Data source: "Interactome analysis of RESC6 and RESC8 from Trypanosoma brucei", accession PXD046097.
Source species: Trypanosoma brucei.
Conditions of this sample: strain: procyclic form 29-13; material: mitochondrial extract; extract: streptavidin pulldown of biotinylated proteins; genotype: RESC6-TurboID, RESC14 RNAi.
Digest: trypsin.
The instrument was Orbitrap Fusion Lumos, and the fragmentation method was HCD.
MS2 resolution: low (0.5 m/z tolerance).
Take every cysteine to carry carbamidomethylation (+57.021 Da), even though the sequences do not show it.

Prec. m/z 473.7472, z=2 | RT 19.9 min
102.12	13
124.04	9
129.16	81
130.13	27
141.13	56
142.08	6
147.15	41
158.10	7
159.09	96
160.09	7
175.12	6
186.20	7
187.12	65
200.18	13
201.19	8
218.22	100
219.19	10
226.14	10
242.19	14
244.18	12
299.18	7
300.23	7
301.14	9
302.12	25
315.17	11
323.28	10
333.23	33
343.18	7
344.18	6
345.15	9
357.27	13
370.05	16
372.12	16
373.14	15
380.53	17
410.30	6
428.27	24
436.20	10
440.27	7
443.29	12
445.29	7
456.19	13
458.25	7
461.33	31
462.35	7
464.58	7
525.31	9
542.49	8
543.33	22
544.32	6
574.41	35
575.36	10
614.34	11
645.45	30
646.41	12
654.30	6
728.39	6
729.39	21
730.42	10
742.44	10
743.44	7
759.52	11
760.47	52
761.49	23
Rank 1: DAKEVADAK - 0.99
PTMs: none; Mass error: +3.3 ppm; Cleavages seen: 6 of 8; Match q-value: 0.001; Source protein: ATP-dependent RNA helicase (Tb05.45E22.570, Q57Z22); Neutral mass: 945.480 Da
Peak identities:
102.12	13 [?]
124.04	9 [?]
129.16	81 [y1-H2O+]
130.13	27 [?]
141.13	56 [?]
142.08	6 [?]
147.15	41 [y1+]
158.10	7 [?]
159.09	96 [a2+]
160.09	7 [?]
175.12	6 [?]
186.20	7 [?]
187.12	65 [b2+]
200.18	13 [y2-H2O+]
201.19	8 [?]
218.22	100 [y2+]
219.19	10 [?]
226.14	10 [?]
242.19	14 [?]
244.18	12 [?]
299.18	7 [?]
300.23	7 [?]
301.14	9 [?]
302.12	25 [?]
315.17	11 [b3+]
323.28	10 [?]
333.23	33 [y3+]
343.18	7 [?]
344.18	6 [?]
345.15	9 [?]
357.27	13 [?]
370.05	16 [?]
372.12	16 [?]
373.14	15 [?]
380.53	17 [?]
410.30	6 [?]
428.27	24 [?]
436.20	10 [?]
440.27	7 [?]
443.29	12 [?]
445.29	7 [?]
456.19	13 [?]
458.25	7 [?]
461.33	31 [?]
462.35	7 [?]
464.58	7 [?]
525.31	9 [b5-H2O+]
542.49	8 [?]
543.33	22 [b5+]
544.32	6 [b5+ M+1]
574.41	35 [?]
575.36	10 [?]
614.34	11 [b6+]
645.45	30 [?]
646.41	12 [?]
654.30	6 [?]
728.39	6 [?]
729.39	21 [b7+]
730.42	10 [b7+ M+1]
742.44	10 [y7-H2O+]
743.44	7 [?]
759.52	11 [?]
760.47	52 [y7+]
761.49	23 [y7+ M+1]